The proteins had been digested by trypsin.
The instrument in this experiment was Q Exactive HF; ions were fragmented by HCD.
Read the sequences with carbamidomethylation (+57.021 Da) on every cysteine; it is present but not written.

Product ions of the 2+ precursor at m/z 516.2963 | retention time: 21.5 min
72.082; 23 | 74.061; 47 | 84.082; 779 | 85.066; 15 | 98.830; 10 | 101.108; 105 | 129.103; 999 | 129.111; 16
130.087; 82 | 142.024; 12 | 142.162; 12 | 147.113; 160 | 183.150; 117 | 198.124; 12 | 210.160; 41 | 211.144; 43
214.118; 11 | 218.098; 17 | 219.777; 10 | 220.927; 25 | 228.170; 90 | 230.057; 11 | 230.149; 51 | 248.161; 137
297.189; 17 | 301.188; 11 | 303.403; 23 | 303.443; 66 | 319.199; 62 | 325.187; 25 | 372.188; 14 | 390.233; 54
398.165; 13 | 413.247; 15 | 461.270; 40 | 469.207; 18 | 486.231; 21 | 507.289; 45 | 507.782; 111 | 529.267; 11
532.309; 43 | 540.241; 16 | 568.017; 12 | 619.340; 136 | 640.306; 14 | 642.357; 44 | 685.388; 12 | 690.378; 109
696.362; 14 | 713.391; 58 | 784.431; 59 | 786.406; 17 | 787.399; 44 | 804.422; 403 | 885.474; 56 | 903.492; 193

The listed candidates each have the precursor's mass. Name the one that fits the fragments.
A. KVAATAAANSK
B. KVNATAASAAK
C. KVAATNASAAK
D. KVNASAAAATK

(D)
In terms of matched b and y ions, the counts are 5 for A, 8 for B, 5 for C and 16 for D.

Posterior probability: 0.99
Marked peaks:
mz,ion
129.103,y1-H2O
84.082,imm(K-NH3)
804.422,y9
903.492,y10
147.113,y1
248.161,y2
619.340,y7
507.782,precursor-NH3++
690.378,y8
101.108,a1
228.170,b2
130.087,y1-NH3
319.199,y3
784.431,b9
713.391,b8
885.474,b10
390.233,y4
230.149,y2-H2O
74.061,imm(T)
507.289,precursor-H2O++
787.399,y9-NH3
642.357,b7
211.144,b2-NH3
532.309,y6
210.160,b2-H2O
461.270,y5
325.187,b3-NH3
72.082,imm(V)
786.406,y9-H2O
413.247,b4
696.362,b8-NH3
372.188,internal VNAS
214.118,internal VN
301.188,y3-H2O